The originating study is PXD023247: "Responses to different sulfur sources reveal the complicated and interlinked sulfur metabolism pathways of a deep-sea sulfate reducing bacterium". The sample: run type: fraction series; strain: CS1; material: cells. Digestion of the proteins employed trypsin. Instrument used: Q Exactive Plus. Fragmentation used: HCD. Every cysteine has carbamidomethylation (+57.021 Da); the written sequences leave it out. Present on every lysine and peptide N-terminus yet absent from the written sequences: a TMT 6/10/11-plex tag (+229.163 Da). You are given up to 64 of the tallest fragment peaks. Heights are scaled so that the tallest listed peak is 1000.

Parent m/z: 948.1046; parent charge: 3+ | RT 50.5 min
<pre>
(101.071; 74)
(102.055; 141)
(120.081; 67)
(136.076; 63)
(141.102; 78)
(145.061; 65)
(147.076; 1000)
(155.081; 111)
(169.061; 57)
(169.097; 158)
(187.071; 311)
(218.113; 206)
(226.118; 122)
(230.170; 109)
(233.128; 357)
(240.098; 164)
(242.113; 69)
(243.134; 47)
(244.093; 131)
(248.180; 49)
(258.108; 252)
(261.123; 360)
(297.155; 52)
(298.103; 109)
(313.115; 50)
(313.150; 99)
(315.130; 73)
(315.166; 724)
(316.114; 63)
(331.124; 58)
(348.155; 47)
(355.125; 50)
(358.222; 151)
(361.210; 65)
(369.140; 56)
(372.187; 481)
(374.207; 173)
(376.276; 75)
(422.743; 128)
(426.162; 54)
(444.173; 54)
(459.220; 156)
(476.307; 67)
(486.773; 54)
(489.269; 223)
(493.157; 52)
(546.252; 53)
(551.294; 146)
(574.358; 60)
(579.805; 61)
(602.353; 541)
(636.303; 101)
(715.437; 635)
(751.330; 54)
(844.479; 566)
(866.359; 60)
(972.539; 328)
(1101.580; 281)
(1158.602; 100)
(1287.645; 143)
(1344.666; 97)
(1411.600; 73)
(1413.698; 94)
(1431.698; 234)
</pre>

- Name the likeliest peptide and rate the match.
  MQILEQEGEGSPYLFDDDSSGPAQ
Match confidence: 99%

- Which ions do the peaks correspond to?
  y1 = 147.076, y3 = 315.166, b4 = 715.437, b5 = 844.479, b3 = 602.353, y4 = 372.187, int(PY) = 261.123, int(PY-28) = 233.128, b6 = 972.539, int(EG) = 187.071, b7 = 1101.580, int(EQ) = 258.108, b11 = 1431.698, b2 = 489.269, y2 = 218.113, int(PYL) = 374.207, int(EQ-18) = 240.098, int(PA) = 169.097, y5 = 459.220, b9 = 1287.645, imm(E) = 102.055, int(GEG) = 244.093, int(GPA) = 226.118, int(GP) = 155.081, int(EGE-18) = 298.103, whole tag = 230.170, int(PYLFD) = 636.303, b8 = 1158.602, int(SGPA) = 313.150, b10 = 1344.666, b11-18 = 1413.698, int(PA-28) = 141.102, imm(Q) = 101.071, y13 = 1411.600, int(QEG) = 315.130, int(GSP) = 242.113, imm(F) = 120.081, b1 = 361.210, int(GS) = 145.061, int(EGE) = 316.114, imm(Y) = 136.076, a3 = 574.358, int(GEGS) = 331.124, int(EG-18) = 169.061, int(PYLFDD) = 751.330, int(EQEG) = 444.173, y6 = 546.252, int(FDDD) = 493.157, y3-18 = 297.155, int(SPY) = 348.155, int(LE) = 243.134

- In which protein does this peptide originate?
  Uncharacterized protein (DQK91_14685, A0A6P1ZE72), residues 104 to 127.

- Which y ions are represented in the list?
  y1, y2, y3, y4, y5, y6 and y13.

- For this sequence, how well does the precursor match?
  Calc. m/z 948.1024, error +2.3 ppm.